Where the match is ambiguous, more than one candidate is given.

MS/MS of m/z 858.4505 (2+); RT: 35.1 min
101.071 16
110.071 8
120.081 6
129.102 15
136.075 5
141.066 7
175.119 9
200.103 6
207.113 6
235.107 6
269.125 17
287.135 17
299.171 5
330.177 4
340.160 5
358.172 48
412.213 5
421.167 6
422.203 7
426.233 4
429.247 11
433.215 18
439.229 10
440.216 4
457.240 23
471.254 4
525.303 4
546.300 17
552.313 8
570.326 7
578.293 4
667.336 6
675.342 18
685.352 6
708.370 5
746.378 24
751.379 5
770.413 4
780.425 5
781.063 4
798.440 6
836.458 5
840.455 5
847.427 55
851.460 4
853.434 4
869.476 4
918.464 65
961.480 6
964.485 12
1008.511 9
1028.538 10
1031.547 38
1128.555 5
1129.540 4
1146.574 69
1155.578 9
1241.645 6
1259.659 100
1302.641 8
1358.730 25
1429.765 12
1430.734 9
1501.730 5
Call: GTQAVLDLATAEIGNSR
Estimated confidence: secure
Modified residues: none | Molecular formula: C71H122N22O27 | Monoisotopic mass: 1714.8850 Da | Share of listed intensity explained: 80% | Bonds covered: 12 of 16 | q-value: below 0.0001 | From protein: Polysaccharide deacetylase (Amuc_1616, B2ULZ2) | Residues: 266-282 | Protein's organism: Akkermansia muciniphila | Neutral mass: 1714.886 Da
Interpreted peaks:
101.071 16 immonium Q
110.071 8 n/a
120.081 6 n/a
129.102 15 n/a
136.075 5 n/a
141.066 7 b2-H2O
175.119 9 y1
200.103 6 internal QA
207.113 6 n/a
235.107 6 n/a
269.125 17 b3-H2O
287.135 17 b3
299.171 5 internal QAV
330.177 4 a4
340.160 5 b4-H2O
358.172 48 b4
412.213 5 n/a
421.167 6 n/a
422.203 7 n/a
426.233 4 n/a
429.247 11 a5
433.215 18 y4
439.229 10 b5-H2O
440.216 4 b5-NH3
457.240 23 b5
471.254 4 n/a
525.303 4 n/a
546.300 17 y5
552.313 8 b6-H2O
570.326 7 b6
578.293 4 n/a
667.336 6 b7-H2O
675.342 18 y6
685.352 6 b7
708.370 5 n/a
746.378 24 y7
751.379 5 n/a
770.413 4 y15-H2O++
780.425 5 b8-H2O
781.063 4 n/a
798.440 6 b8
836.458 5 n/a
840.455 5 n/a
847.427 55 y8
851.460 4 b9-H2O
853.434 4 n/a
869.476 4 b9
918.464 65 y9
961.480 6 n/a
964.485 12 n/a
1008.511 9 n/a
1028.538 10 n/a
1031.547 38 y10
1128.555 5 y11-H2O
1129.540 4 y11-NH3
1146.574 69 y11
1155.578 9 n/a
1241.645 6 y12-H2O
1259.659 100 y12
1302.641 8 n/a
1358.730 25 y13
1429.765 12 y14
1430.734 9 n/a
1501.730 5 n/a
Likely also present: AYADVKGNAAIAQFFGDKYGDVVR [z=3] - b2 235.11; y6 708.37; y7 836.46; b10 961.48; y9 1008.51; y10 1155.58; y11 1302.64

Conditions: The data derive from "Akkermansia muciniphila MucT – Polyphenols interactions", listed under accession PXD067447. The sample is from Akkermansia muciniphila ATCC BAA-835. The sample: strain: MucT (ATCC BAA-835); material: cells; medium: basal medium; treatment: vehicle control; time: 12 h. Proteins were proteolysed with trypsin. How were the spectra acquired? On Orbitrap Exploris 480, using HCD.